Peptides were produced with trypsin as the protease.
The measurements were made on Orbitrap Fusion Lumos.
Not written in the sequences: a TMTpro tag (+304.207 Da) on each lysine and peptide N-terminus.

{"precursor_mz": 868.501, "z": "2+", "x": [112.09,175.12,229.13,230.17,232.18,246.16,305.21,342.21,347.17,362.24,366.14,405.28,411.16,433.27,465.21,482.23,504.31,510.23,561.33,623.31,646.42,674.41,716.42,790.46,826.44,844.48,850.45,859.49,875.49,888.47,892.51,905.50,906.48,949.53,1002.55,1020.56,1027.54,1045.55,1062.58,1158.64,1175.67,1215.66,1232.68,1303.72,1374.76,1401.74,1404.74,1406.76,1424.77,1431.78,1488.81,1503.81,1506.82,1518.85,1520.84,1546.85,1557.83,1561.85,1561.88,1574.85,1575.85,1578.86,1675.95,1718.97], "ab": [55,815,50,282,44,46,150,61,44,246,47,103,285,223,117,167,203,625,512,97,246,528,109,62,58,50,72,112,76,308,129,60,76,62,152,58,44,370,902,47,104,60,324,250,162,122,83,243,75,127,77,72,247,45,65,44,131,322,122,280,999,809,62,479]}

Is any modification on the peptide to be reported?
Yes, the following: oxidation on P6 and oxidation on P8.

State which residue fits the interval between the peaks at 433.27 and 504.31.
The separation is 71.04, consistent with alanine (A) at residue mass 71.04.

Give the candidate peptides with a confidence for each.
GAAGLP[+15.9949]GP[+15.9949]KGDR [probable, 90%]

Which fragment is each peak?
1062.58	y7
175.12	y1
674.41	b5
561.33	b4
1045.55	y7-NH3
1232.68	y9
888.47	internal P[+15.9949]GP[+15.9949]KGD
1303.72	y10
362.24	b1
646.42	a5
433.27	b2
504.31	b3
1374.76	y11
305.21	intact tag
892.51	y5
1561.88	b11
859.49	precursor-H2O++
716.42	internal P[+15.9949]GP[+15.9949]K
1175.67	y8
405.28	a2
875.49	y5-NH3
949.53	y6
1215.66	y9-NH3
112.09	immonium R-NH3
844.48	b7
1158.64	y8-NH3
347.17	y3

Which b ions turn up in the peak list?
b1, b2, b3, b4, b5, b7 and b11.

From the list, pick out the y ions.
y1, y3, y5, y6, y7, y8, y9, y10 and y11.

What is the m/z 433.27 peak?
m/z 433.27, ion b2, the first 2 residues (GA), charge 1+.